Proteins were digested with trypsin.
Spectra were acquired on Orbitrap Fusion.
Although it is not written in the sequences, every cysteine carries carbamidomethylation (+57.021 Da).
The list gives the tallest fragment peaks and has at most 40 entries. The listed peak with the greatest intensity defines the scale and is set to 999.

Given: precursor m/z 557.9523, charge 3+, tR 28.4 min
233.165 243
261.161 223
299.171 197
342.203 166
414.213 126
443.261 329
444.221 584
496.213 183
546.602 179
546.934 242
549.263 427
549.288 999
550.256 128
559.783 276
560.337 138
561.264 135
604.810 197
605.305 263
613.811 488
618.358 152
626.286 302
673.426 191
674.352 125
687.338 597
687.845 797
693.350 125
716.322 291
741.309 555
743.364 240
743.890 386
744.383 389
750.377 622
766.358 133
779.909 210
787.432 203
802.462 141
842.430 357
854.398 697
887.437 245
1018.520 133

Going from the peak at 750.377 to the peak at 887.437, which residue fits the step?
gap=137.060; residue=histidine (H); residue mass=137.059

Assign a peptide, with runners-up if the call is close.
- NALFEPIHGSYPQAK, secure

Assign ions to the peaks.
{"int LF-CO": 233.17, "int LF": 261.16, "b3": 299.17, "y4": 443.26, "y8++": 444.22, "y10++": 549.29, "y11-H2O++": 604.81, "y11-H2O++ 13C": 605.31, "y11++": 613.81, "y12++": 687.34, "y12++ 13C": 687.85, "y6": 693.35, "y13++": 743.89, "y7": 750.38, "y8": 887.44}

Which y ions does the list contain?
y4, y6, y7, y8, y10, y11, y12 and y13.